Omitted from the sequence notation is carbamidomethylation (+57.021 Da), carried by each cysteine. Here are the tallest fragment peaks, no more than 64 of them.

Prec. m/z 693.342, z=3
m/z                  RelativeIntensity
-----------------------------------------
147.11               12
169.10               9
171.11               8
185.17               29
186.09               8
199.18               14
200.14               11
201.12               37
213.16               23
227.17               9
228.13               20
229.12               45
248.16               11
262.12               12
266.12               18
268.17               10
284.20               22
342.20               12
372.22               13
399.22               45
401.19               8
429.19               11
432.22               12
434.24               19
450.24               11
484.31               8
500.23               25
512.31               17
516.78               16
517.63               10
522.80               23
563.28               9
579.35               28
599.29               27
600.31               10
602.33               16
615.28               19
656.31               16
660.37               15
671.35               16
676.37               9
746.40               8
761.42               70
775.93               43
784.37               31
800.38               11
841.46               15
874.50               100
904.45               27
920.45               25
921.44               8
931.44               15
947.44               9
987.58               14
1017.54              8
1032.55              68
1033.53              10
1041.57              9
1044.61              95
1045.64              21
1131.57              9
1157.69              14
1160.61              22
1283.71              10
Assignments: no ion series assigned
What it could be: unknown
Precursor neutral mass: 2077.004 Da

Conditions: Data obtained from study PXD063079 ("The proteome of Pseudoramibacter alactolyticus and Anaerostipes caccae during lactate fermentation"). The study covers Anaerostipes caccae and Pseudoramibacter alactolyticus. Sample details: material: cells; time: mid-exponential phase. The digesting enzyme was trypsin. Run on Q Exactive, fragmented with HCD.